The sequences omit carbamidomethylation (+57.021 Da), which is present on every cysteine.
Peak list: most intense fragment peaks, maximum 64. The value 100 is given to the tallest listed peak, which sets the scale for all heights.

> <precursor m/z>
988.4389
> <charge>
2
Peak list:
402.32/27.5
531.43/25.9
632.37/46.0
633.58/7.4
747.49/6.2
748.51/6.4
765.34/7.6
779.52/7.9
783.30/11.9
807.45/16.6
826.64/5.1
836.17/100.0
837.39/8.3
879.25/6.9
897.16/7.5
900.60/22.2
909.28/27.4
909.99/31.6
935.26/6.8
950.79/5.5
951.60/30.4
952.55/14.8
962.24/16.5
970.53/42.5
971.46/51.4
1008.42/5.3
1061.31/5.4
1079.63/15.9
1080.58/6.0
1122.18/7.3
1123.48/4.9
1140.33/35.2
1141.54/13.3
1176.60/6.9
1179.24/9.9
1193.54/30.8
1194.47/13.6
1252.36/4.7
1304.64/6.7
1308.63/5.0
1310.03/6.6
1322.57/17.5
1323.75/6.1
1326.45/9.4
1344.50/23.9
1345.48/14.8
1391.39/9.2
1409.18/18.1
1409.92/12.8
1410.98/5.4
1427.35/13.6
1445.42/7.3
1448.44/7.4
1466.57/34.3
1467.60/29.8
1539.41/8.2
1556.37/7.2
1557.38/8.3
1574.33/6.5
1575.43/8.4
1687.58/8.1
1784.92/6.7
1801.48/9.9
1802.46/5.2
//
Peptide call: ASFGFGSENQDGFTELNR - confident, 99%
Formula: C85H122N24O31
Calculated monoisotopic mass: 1974.8708 Da
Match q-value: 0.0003
Residues whose order the peaks leave open: A1-S2, F3-G4, G6-S7, N17-R18
Assignments: {"402.32": "y3 +LNR", "632.37": "y5 +TE", "779.52": "y6 +F", "951.60": "y8 +DG", "1079.63": "y9 +Q", "1193.54": "y10 +N", "1322.57": "y11 +E", "1466.57": "y13 +GS", "807.45": "y14++ +F", "909.28": "y16++ +FG", "783.30": "b8", "897.16": "b9 +N", "1140.33": "b11 +QD", "1344.50": "b13 +GF", "1445.42": "b14 +T", "1687.58": "b16 +EL", "1061.31": "y9-H2O", "1176.60": "y10-NH3", "1304.64": "y11-H2O", "1448.44": "y13-H2O", "900.60": "y16-H2O++", "765.34": "b8-H2O", "879.25": "b9-H2O", "1008.42": "b10-NH3", "1123.48": "b11-NH3", "1326.45": "b13-H2O", "1784.92": "b17-NH3", "531.43": "y4 or y9-H2O++", "836.17": "y7 or y15++", "952.55": "y8 isotope", "1080.58": "y9 isotope", "1194.47": "y10 isotope", "1323.75": "y11 isotope", "1345.48": "b13 isotope", "1467.60": "y13 isotope"}

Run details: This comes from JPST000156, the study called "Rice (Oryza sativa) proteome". Origin (species): Oryza sativa. Conditions of this sample: material: undifferentiated cultured cells; extract: tryptic digest; fraction: IEF fraction 1. Protein cleavage by trypsin. Spectra from LTQ Orbitrap. Fragment tolerance: 0.5 m/z.